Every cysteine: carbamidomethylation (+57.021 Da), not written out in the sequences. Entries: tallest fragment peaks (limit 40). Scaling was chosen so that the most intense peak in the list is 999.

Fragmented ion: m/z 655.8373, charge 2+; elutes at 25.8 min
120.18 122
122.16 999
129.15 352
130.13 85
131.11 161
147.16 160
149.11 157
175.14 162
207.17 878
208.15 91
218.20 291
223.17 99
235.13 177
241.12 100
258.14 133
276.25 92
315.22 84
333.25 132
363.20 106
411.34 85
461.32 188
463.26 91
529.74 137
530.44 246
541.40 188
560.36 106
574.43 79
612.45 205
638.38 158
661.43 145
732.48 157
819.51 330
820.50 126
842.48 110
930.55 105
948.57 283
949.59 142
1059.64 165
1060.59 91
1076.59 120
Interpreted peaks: y1+ +K 147.16; y2+ +A 218.20; y3+ +D 333.25; y4+ +K 461.32; y5+ +I 574.43; y6+ +S 661.43; y7+ +A 732.48; y8+ +S 819.51; y9+ +E 948.57; y10+ +Q 1076.59; y11++ +F 612.45; b2+ +SF 235.13; b3+ +Q 363.20; y1-H2O+ 129.15; y3-H2O+ 315.22; y9-H2O+ 930.55; a2+ 207.17; F immonium 120.18; y8+ 13C 820.50; y9+ 13C 949.59
What it could be:
  SFQESASIKDAK [0.99]
Elemental formula: C56H91N15O21; Share of listed intensity explained: 55%; Bond coverage: 11 of 11; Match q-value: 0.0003

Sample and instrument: Biological source: Trypanosoma brucei. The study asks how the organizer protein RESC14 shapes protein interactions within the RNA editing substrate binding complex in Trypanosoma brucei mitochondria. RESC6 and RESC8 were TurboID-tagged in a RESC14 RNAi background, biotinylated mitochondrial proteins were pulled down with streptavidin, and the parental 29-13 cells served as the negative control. Sample conditions: strain: procyclic form 29-13; material: mitochondrial extract; extract: streptavidin pulldown of biotinylated proteins; genotype: RESC6-TurboID, RESC14 RNAi. Peptides were generated by digestion with trypsin. Acquired on Orbitrap Fusion Lumos with HCD. Expect fragment mass errors of up to 0.5 m/z.